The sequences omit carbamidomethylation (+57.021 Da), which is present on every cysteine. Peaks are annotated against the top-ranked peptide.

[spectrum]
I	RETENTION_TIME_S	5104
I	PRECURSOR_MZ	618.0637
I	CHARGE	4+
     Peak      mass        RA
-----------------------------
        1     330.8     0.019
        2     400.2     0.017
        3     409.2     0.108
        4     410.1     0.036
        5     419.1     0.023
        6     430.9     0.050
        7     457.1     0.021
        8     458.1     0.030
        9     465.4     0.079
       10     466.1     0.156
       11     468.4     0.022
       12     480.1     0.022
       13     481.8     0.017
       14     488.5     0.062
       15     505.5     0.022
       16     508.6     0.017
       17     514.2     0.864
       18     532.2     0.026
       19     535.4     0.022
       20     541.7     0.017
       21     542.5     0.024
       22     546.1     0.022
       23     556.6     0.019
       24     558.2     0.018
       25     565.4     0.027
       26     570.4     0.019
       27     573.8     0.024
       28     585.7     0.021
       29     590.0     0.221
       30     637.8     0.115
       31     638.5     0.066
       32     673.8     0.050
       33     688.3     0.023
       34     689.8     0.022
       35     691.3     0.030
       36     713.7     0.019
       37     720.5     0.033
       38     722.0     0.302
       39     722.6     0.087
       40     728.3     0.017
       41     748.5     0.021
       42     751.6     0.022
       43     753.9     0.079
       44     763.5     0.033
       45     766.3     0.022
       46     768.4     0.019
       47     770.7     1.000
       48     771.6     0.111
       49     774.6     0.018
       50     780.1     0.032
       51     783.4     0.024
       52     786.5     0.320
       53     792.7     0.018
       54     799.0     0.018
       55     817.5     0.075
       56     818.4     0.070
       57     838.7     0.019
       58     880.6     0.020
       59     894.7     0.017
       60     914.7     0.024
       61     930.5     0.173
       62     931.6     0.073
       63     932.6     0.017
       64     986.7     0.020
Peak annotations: 419.1 y3, 532.2 y4, 722.0 y13++, 770.7 y14++, 786.5 y21+++, 930.5 b8, 466.1 b8++, 514.2 y14+++ or b9++, 637.8 y11++ or b12-H2O++, 931.6 b8 M+1
Peptide candidates:
1) IPNKFQSDPPAPSDDSIKIEDR - 0.99
Modified residues: none | Calculated mass: 2468.2183 Da | Error: +3.0 ppm | Matched intensity: 61% | Backbone bonds with an ion: 5 of 21 | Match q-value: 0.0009 | Observed mass: 2468.226 Da | Order not shown by the fragments: P2-D8, P10-K18, E20-R22

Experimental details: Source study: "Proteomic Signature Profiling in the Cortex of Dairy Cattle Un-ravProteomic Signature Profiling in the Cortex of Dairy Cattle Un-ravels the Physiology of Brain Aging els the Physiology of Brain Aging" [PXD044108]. The sample was taken from Bos taurus. Experimental condition: material: brain cortex; health: healthy; treatment: aged (16-24 years). Proteolysis was carried out with trypsin. The spectra come from LTQ Orbitrap, and fragmentation was by CID. Fragment masses are of low resolution, good to about 0.5 m/z.